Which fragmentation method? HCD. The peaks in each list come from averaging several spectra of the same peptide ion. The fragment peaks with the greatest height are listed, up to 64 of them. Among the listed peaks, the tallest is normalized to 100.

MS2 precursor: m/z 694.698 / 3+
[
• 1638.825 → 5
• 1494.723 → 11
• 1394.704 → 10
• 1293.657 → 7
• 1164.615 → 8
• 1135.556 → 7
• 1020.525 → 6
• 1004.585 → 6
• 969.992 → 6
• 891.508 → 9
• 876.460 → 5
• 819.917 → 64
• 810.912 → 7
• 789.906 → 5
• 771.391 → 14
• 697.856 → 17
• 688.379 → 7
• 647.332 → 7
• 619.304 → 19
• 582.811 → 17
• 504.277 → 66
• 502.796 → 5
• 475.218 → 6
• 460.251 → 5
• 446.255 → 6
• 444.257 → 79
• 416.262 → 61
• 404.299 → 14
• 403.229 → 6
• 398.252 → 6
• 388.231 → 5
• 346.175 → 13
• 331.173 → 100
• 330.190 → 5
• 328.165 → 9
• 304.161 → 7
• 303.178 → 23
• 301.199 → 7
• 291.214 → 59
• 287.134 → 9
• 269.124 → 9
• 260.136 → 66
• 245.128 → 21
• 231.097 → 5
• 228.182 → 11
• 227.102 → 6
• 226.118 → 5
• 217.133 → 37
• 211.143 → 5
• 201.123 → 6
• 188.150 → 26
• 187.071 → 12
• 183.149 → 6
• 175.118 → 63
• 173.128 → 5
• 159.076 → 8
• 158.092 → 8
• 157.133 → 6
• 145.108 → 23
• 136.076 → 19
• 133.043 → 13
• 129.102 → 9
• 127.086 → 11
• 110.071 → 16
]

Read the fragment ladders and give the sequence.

At charge 3+, a precursor m/z of 694.698 gives a neutral mass of 2081.072 Da.

In the y series, reading runs from the C-terminus and begins at water plus a proton (19.018):
y1 175.118: +156.100 = R
y2 304.161: +129.043 = E
y3 403.229: +99.068 = V
y4 504.277: +101.048 = T
y5 619.304: +115.027 = D
y6 891.508: +272.204 = K(+144.10)
y7 1004.585: +113.077 = L/I
y 1164.615: +160.030 = a gap (could be C + G, in either order)
y 1293.657: +129.042 = E
y 1394.704: +101.047 = T
y 1638.825: +244.121 = a gap (could be F + P, or L/I + M, in either order)
Interval from the last y ion to the full peptide (MH+): 443.25 = a gap (could be L/I + W, after taking off the terminal +144.10, in either order)

b ladder as read from the N-terminus, with a proton (1.007) as the base:
b1 260.136: +259.129 = D with the terminal +144.10
b2 331.173: +71.037 = A
b3 444.257: +113.084 = L/I
b5 688.379: +244.122 = a gap (could be F + P, or L/I + M, in either order)

Combined: (itraq4)-DAL<gap 244.122>TE<gap 160.030>LK(itraq4)DTVER. These steps give only the mass of each gap. Read L as L or I.

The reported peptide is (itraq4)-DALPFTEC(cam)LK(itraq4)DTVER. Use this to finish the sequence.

PF accounts for the 244.122 gap (calc. 244.121).
C(cam) accounts for the 160.030 gap (calc. 160.031).
Peptide mass: 2081.071 Da (calculated).

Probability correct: 99%
Peak labels: 175.118 y1+ | 304.161 y2+ | 403.229 y3+ | 504.277 y4+ | 619.304 y5+ | 891.508 y6+ | 446.255 y6++ | 1004.585 y7+ | 502.796 y7++ | 1164.615 y8+ | 582.811 y8++ | 1293.657 y9+ | 647.332 y9++ | 1394.704 y10+ | 697.856 y10++ | 771.391 y11++ | 1638.825 y12+ | 819.917 y12++ | 876.460 y13++ | 260.136 b1+ | 331.173 b2+ | 444.257 b3+ | 688.379 b5+ | 789.906 b11++ | 158.092 y1-NH3+ | 287.134 y2-NH3+ | 810.912 y12-H2O++ | 303.178 a2+ | 416.262 a3+ | 173.128 internal TV-CO | 183.149 internal LP-CO | 201.123 internal TV | 211.143 internal LP | 217.133 internal PF-CO | 231.097 internal TE | 245.128 internal PF | 328.165 internal PFT-H2O | 346.175 internal PFT | 388.231 internal K(itraq4)D | 475.218 internal PFTE | 133.043 immonium C(cam) | 145.108 whole tag